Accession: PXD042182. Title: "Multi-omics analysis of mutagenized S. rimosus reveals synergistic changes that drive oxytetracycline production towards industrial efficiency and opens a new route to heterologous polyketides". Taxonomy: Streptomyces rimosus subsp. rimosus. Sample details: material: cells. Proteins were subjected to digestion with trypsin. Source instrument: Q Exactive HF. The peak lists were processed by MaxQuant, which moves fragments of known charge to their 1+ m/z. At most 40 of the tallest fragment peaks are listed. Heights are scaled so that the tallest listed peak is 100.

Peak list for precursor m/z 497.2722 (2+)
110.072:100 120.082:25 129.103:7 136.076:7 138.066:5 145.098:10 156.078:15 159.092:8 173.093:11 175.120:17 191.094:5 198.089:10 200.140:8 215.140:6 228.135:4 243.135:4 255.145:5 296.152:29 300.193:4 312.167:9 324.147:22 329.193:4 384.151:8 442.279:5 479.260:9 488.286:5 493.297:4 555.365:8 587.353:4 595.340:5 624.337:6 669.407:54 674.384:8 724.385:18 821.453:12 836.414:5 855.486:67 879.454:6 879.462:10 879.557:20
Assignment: TAFSVDVVR, 99%
PTMs: none; Mass error: +0.8 ppm; Source protein: Bifunctional NAD(P)H-hydrate repair enzyme (nnr, A0ABY3Z4M9); Position in protein: 3-11; Precursor neutral mass: 992.530 Da; Order taken from the database: T1-A2, D6-V8
Peaks accounted for: imm. F = 120.082; y1 = 175.120; y7 = 821.453; b2 = 173.093; a2 = 145.098; y6 = 674.384; y4 = 488.286; y5 = 587.353